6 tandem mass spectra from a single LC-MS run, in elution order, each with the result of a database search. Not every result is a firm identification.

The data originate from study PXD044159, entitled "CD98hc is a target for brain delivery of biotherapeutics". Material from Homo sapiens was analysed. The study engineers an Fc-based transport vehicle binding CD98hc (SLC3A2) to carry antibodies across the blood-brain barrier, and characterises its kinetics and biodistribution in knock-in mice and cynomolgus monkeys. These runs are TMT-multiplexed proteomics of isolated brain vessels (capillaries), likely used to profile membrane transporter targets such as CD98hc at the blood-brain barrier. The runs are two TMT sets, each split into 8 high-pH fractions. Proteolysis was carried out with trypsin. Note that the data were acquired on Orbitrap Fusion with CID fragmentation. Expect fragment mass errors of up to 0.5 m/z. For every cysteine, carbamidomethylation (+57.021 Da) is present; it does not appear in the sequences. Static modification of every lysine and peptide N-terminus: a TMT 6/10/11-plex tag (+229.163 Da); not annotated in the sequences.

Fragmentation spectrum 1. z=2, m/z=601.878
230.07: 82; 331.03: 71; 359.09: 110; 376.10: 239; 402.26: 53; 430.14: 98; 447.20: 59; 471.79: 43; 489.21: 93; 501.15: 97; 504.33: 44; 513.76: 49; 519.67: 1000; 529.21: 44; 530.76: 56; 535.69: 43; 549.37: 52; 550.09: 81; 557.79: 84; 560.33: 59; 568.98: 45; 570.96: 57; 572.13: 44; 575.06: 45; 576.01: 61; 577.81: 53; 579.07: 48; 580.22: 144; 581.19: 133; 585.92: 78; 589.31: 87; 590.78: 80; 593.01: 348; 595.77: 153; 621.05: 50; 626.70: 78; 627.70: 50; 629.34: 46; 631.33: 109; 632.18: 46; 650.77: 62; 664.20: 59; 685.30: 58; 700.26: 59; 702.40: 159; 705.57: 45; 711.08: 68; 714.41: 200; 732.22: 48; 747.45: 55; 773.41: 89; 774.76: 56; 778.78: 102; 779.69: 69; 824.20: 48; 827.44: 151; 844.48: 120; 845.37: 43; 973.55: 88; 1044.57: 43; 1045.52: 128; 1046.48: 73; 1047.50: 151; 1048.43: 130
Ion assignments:
y(1) +K: 376.10
y(2) +L: 489.21
y(3) +A: 560.33
y(4) +A: 631.33
y(5) +A: 702.40
y(6) +A: 773.41
y(7) +A: 844.48
b(1) +E: 359.09
b(2) +A: 430.14
b(3) +A: 501.15
b(6) +AAA: 714.41
y(5)-NH3: 685.30
a(1): 331.03
a(2): 402.26
b(7) or y(7)-NH3: 827.44
parent-H2O^2: 593.01
y(4)+i: 632.18
y(7)+i: 845.37
Peptide call: EAAAAALK 0.90
Formula: C48[13C]8H97N11[15N]2O15; Protein match: NAD(P)H dehydrogenase [quinone] 1 (NQO1, P15559)

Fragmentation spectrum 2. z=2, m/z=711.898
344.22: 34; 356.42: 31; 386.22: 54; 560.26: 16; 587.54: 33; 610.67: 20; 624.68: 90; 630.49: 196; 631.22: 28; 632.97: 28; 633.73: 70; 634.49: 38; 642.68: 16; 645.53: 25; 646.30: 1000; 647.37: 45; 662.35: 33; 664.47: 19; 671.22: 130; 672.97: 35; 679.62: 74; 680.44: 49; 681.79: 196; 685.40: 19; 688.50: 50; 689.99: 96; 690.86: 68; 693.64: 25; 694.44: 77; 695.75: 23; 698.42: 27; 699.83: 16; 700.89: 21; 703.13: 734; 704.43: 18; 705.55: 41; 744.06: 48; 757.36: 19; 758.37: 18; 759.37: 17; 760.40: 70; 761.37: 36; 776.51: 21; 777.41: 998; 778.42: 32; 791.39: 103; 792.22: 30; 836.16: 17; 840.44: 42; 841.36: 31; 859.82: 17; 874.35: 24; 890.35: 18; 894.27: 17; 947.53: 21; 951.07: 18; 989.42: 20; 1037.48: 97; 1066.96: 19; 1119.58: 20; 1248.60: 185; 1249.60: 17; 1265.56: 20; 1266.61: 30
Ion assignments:
y(6): 646.30
y(8) +LD: 874.35
y(9) +Y: 1037.48
b(1) +R: 386.22
b(3) +YL: 662.35
b(4) +D: 777.41
b(6) +GL: 947.53
b(8) +TA: 1119.58
b(9) +E: 1248.60
b(9)^2: 624.68
b(4)-NH3: 760.40
parent-H2O^2: 703.13
y(6)+i: 647.37
b(4)+i: 778.42
b(9)+i: 1249.60
Peptide call: RYLDGLTAER 0.99
Formula: C59[13C]4H104N17[15N]O19; Protein match: Keratin, type II cytoskeletal 2 epidermal (KRT2, P35908)

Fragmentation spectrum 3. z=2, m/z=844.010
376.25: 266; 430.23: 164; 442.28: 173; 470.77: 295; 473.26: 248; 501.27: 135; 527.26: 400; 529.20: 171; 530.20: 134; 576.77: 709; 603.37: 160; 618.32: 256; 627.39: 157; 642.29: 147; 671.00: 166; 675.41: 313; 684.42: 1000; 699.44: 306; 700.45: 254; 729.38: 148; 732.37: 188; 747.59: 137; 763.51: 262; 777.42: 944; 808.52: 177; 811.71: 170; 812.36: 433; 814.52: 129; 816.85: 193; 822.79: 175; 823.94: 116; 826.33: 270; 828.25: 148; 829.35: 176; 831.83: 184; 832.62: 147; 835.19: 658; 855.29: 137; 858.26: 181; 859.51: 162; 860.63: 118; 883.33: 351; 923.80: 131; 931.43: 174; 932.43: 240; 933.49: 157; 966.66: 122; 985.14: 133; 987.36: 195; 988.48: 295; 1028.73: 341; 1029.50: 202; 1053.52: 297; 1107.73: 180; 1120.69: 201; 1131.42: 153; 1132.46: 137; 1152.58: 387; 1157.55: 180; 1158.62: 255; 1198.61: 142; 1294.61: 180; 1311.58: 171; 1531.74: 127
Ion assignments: nothing assigned
Peptide call: unassigned

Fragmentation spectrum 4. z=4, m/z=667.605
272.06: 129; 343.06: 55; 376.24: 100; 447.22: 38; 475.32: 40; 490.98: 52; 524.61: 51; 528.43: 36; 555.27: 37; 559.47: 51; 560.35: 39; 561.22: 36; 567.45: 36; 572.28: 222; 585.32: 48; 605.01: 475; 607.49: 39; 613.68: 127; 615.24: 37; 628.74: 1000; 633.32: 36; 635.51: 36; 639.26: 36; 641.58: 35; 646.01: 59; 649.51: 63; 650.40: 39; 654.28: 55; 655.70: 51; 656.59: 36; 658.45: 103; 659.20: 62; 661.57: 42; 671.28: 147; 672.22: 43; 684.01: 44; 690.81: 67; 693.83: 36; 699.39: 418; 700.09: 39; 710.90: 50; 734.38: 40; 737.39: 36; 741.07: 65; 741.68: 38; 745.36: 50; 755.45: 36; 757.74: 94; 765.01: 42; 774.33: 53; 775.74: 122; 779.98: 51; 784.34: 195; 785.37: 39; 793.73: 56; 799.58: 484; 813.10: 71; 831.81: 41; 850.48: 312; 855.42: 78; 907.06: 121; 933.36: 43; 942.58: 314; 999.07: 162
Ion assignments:
y(2) +PR: 272.06
y(3) +A: 343.06
y(5) +ND: 572.28
y(6) +V: 671.28
y(7) +L: 784.34
y(8) +A: 855.42
b(12)^2: 757.74
b(14)^2 +GQ: 850.48
b(15)^2 +L: 907.06
b(16)^2 +A: 942.58
b(17)^2 +L: 999.07
y(6)-NH3: 654.28
y(6)+i: 672.22
Peptide call: GLVTTLHEGDDFGQLALVNDAPR 0.90
Formula: C114[13C]4H188N31[15N]O38; Protein match: Rap guanine nucleotide exchange factor 3 (RAPGEF3, O95398)

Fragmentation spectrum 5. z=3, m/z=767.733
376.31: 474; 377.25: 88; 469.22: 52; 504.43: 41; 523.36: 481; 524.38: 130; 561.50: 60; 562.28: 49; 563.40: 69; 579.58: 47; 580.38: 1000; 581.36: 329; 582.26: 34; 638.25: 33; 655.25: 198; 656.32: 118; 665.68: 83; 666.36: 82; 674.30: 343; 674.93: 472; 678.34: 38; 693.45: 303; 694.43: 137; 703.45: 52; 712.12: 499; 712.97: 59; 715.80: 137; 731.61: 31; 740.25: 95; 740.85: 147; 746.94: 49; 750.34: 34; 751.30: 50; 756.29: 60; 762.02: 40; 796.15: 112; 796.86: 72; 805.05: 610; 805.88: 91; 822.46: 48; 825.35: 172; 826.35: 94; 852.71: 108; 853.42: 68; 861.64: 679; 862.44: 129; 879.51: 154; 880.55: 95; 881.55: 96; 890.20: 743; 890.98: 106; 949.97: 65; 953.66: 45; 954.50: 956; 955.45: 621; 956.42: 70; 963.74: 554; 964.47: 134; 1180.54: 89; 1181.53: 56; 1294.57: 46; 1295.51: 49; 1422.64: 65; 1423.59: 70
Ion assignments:
y(1) +K: 376.31
y(2) +F: 523.36
y(3) +G: 580.38
y(4) +L: 693.45
y(5) +E: 822.46
y(6) +G: 879.51
y(7)^2 +Q: 504.43
y(8)^2 +N: 561.50
y(10)^2 +PE: 674.30
b(4): 678.34
b(5) +F: 825.35
b(6) +E: 954.50
b(8) +PE: 1180.54
b(9) +N: 1294.57
b(10) +Q: 1422.64
b(10)^2: 712.12
b(11)^2 +G: 740.85
b(12)^2 +E: 805.05
b(13)^2 +L: 861.64
b(14)^2 +G: 890.20
b(15)^2 +F: 963.74
b(12)-H2O^2: 796.15
b(13)-H2O^2: 852.71
y(1)+i: 377.25
y(2)+i: 524.38
y(3)+i: 581.36
y(4)+i: 694.43
b(5)+i: 826.35
y(6)+i: 880.55
b(6)+i: 955.45
b(8)+i: 1181.53
b(10)+i: 1423.59
Peptide call: GLYDFEPENQGELGFK 0.99
Formula: C100[13C]8H159N21[15N]2O32; Protein match: Endophilin-A3 (SH3GL3, Q99963)

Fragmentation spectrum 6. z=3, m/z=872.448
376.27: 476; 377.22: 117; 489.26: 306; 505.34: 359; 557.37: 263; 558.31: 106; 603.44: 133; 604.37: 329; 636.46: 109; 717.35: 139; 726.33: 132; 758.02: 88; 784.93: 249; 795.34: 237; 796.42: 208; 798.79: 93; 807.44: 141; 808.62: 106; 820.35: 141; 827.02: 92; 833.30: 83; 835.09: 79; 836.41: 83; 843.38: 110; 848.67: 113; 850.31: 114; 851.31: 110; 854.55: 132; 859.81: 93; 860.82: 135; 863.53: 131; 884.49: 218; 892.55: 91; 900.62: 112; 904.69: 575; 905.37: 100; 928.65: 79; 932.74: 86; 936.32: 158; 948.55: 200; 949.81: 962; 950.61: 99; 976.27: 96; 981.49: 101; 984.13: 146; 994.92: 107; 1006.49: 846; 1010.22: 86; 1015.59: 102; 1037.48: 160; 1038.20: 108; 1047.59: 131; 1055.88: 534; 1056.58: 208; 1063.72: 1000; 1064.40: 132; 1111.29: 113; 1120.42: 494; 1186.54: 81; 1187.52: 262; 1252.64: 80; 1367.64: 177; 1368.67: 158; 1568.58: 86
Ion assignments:
y(1) +K: 376.27
y(2) +E: 505.34
y(3) +V: 604.37
y(4) +I: 717.35
y(5) +M: 848.67
y(6)^2 +Q: 489.26
y(7) +A: 1047.59
y(16)^2: 1037.48
b(5): 835.09
b(6) +T: 936.32
b(12): 1568.58
b(12)^2: 784.93
b(13)^2 +A: 820.35
b(14)^2 +Q: 884.49
b(15)^2 +M: 949.81
b(16)^2 +I: 1006.49
b(17)^2 +V: 1055.88
b(18)^2 +E: 1120.42
b(11)-H2O^2: 726.33
a(5): 807.44
y(1)+i: 377.22
Peptide call: DPTEYTGPESYVAQMIVEK 0.90
Formula: C111[13C]8H185N23[15N]2O38S; Protein match: Inositol 1,4,5-trisphosphate-gated calcium channel ITPR2 (ITPR2, Q14571)